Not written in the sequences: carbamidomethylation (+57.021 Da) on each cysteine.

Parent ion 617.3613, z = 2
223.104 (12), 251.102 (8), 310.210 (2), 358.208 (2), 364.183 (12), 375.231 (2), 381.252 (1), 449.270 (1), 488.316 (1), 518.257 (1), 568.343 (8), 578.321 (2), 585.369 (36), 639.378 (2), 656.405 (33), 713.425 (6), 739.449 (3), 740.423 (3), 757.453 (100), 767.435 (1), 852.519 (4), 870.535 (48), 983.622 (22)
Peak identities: a2 223.104, b2 251.102, y3-NH3 358.208, b3 364.183, y3 375.231, y4 488.316, y5-NH3 568.343, b5 578.321, y5 585.369, y6-NH3 639.378, y6 656.405, y7-NH3 740.423, y7 757.453, y8-H2O 852.519, y8 870.535, y9 983.622
ID: SYLITAPLSLR
Confidence: confident
Modifications: none
Precursor neutral mass: 1232.708 Da
Residues the ladder does not order: S1-Y2, S9-R11

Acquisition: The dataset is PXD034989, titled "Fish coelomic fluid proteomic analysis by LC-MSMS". Protein cleavage by trypsin. The measurements were made on timsTOF Pro.